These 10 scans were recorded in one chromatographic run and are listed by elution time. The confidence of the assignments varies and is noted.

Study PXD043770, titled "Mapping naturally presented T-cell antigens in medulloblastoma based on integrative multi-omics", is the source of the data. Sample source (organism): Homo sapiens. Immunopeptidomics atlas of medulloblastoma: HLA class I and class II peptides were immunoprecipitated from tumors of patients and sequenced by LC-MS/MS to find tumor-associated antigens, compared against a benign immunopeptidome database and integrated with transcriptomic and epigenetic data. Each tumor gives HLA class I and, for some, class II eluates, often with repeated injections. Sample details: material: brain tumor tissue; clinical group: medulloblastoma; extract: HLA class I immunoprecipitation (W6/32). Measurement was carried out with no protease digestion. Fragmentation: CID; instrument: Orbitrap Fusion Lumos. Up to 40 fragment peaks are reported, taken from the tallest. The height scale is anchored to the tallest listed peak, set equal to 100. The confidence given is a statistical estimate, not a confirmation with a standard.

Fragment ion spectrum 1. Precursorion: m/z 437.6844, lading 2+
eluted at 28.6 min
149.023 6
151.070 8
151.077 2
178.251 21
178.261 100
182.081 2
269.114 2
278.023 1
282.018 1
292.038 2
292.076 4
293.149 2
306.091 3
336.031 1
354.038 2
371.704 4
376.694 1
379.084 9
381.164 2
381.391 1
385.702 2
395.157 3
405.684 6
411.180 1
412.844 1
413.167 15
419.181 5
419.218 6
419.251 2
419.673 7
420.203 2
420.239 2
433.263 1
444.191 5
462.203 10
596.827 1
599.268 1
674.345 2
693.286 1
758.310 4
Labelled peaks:
y1 182.081
y2 269.114
y4 413.167
y6 599.268
b5 462.203
b8 693.286
y4-H2O 395.157
b5-H2O 444.191
p-CH4SO++ 405.684
Top hit: GAM[Oxidation]SVGSSY
Chance of being right: 85%
Bonds covered: 4 of 8 | Residues whose order the peaks leave open: G1-M3, S4-V5, G6-S7

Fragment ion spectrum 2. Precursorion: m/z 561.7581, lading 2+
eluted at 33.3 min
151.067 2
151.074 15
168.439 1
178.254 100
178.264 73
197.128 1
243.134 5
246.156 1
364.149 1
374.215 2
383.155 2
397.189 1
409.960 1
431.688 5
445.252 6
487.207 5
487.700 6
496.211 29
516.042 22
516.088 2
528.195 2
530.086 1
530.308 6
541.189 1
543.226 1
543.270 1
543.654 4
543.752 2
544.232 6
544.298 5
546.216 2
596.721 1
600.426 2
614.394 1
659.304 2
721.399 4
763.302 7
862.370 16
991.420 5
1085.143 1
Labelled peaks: no ion series assigned
Top hit: no peptide assigned

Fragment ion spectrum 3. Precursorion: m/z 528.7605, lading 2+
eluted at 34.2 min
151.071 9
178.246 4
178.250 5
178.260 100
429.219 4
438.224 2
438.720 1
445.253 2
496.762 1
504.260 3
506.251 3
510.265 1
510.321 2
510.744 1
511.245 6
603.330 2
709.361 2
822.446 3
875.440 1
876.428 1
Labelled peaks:
y6 709.361
y7 822.446
b4 504.260
b5 603.330
b8 875.440
b8++ 438.224
b8-H2O++ 429.219
p-CH4SO++ 496.762
Top hit: SM[Oxidation]IRVGTNY
Chance of being right: 90%
Bonds covered: 5 of 8 | Residues whose order the peaks leave open: S1-M2, G6-N8

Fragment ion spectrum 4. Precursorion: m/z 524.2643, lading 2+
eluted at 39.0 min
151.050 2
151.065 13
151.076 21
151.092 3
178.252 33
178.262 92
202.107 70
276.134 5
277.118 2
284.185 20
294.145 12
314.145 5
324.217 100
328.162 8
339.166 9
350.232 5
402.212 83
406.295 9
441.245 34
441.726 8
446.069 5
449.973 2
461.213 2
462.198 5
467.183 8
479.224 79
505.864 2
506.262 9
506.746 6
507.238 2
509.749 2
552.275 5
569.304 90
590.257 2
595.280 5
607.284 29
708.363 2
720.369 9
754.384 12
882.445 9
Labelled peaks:
y2 294.145
y4 479.224
y5 607.284
y6 720.369
b3 328.162
b4 441.245
b5 569.304
b7 754.384
b8 882.445
y2-H2O 276.134
y2-NH3 277.118
y4-H2O 461.213
y4-NH3 462.198
y5-NH3 590.257
b5-NH3 552.275
int. QGQ 314.145
Top hit: AQQLQGQQF
Chance of being right: 99%
Bonds covered: 5 of 8 | Residues whose order the peaks leave open: A1-Q3, G6-Q7

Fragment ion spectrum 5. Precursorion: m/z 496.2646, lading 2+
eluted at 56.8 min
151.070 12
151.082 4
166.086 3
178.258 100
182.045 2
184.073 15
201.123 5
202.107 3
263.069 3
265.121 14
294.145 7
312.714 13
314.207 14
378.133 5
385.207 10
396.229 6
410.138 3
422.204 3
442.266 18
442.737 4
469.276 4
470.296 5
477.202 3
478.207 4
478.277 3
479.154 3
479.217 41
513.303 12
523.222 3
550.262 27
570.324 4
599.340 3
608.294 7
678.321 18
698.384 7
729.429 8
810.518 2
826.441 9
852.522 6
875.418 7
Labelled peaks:
y1 166.086
y2 294.145
y3 422.204
y5 550.262
y6 678.321
b2 201.123
b3 314.207
b4 442.266
b5 513.303
b6 570.324
b7 698.384
b8 826.441
Top hit: SLIQAGQQF
Chance of being right: 99%
Bonds covered: 7 of 8 | Residues whose order the peaks leave open: S1-L2

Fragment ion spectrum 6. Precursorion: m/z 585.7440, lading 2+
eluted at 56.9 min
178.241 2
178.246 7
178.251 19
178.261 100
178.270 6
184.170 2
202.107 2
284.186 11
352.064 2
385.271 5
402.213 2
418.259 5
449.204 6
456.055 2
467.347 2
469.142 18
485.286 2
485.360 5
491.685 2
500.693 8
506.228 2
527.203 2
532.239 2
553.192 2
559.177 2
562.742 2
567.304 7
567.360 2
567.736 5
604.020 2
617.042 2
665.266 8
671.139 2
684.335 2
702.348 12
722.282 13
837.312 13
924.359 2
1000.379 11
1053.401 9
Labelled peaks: no ion series assigned
Top hit: no reliable match

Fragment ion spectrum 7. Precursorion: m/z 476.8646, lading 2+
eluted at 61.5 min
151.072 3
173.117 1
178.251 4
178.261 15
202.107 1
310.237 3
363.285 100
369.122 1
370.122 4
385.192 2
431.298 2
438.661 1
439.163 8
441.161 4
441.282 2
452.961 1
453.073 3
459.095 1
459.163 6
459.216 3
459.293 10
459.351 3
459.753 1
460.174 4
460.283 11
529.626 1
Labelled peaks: no ion series assigned
Top hit: no peptide assigned

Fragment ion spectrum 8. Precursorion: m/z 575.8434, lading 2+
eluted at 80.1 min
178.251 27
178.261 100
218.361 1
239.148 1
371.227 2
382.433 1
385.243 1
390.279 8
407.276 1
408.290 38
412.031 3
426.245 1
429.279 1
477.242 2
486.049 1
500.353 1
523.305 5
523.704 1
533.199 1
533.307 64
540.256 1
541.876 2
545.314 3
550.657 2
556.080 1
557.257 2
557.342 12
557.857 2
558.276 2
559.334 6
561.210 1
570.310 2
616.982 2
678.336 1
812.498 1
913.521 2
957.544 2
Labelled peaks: no ion series assigned
Top hit: no confident match

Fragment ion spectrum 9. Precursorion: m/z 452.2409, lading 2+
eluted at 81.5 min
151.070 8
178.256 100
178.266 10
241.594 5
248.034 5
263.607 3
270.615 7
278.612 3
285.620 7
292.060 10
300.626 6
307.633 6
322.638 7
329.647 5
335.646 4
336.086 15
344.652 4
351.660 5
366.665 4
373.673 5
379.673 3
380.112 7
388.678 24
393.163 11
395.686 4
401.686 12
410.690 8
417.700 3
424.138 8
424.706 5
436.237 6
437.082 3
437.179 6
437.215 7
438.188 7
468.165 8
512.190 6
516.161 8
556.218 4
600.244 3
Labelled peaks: no ion series assigned
Top hit: unassigned

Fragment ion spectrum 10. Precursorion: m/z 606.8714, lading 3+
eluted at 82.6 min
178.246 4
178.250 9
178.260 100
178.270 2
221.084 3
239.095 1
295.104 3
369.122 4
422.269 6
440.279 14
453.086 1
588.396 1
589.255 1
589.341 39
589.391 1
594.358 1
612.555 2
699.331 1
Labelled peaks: no ion series assigned
Top hit: none found